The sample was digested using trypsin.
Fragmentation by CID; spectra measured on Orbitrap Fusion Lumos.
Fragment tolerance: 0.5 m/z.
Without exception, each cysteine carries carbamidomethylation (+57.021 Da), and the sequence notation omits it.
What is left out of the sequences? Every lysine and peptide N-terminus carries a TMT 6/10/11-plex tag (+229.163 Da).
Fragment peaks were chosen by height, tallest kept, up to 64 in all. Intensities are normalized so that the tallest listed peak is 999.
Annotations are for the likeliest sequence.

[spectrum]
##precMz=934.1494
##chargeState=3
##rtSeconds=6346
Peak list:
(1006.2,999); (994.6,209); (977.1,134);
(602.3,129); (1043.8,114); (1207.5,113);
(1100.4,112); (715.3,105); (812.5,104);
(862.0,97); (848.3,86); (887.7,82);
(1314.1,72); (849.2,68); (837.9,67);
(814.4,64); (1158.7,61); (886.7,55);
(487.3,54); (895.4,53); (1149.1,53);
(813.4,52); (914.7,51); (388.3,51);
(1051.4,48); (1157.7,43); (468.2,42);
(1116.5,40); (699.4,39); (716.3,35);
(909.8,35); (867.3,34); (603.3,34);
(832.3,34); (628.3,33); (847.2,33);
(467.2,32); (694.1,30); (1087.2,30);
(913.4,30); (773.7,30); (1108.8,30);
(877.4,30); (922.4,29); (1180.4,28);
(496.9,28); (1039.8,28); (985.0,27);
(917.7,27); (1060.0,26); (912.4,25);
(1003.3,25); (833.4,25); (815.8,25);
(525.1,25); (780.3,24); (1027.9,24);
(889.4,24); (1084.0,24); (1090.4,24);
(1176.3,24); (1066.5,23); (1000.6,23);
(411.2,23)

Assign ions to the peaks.
388.3: y3, 602.3: y5, 715.3: y6, 814.4: y7, 1087.2: y19++, 628.3: b4, 699.4: b5, 812.5: b6, 1043.8: b17++, 1100.4: b18++, 1207.5: b20++, 837.9: b14-H3PO4++, 887.7: b15-H3PO4++, 603.3: y5 isotope, 716.3: y6 isotope, 813.4: b6 isotope

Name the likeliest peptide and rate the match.
TPSLALT(ph)PPQAEQEVDVLDVNVR
Assignment confidence: high, 98%
Alternatives: none found